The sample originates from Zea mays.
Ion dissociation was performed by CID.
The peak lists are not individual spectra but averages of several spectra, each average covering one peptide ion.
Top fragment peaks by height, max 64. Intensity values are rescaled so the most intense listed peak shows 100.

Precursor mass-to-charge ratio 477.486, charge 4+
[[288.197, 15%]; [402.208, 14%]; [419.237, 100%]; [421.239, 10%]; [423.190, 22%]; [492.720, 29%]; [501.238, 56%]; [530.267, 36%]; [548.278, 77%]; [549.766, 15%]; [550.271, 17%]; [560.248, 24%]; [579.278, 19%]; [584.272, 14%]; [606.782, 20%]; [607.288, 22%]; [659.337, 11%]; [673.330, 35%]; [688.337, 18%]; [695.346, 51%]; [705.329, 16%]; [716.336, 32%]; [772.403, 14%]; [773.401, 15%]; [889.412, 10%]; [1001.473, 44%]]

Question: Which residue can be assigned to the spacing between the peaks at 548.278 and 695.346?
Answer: Taking the difference yields 147.068, in agreement with phenylalanine (F), residue mass 147.068.

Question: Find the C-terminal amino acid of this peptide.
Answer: Arginine [R].

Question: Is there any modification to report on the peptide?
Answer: Negative.

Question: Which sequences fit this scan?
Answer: DNVLHHLGDPNFEMIR
Posterior probability: 0.99
Close rivals: none in contention

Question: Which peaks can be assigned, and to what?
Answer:
  419.237 y3
  548.278 y4
  501.238 b9++
  695.346 y5
  1001.473 b9
  530.267 y4-H2O
  716.336 b6
  492.720 b9-NH3++
  607.288 b11++ isotope
  423.190 internal-HLGD
  606.782 b11++
  579.278 b5
  688.337 a6
  550.271 b10++ isotope
  288.197 y2
  549.766 b10++
  402.208 y3-NH3
  889.412 y7-NH3

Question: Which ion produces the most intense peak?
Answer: Ion y3 is the peak at m/z 419.237: the last 3 residues (MIR), charge 1+.

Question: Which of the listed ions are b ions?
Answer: b5, b6, b9, b10 and b11.

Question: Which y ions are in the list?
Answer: y2, y3, y4 and y5.

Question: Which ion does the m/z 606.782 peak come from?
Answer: The peak at m/z 606.782 comes from b11++, that is, the first 11 residues (DNVLHHLGDPN), charge 2+.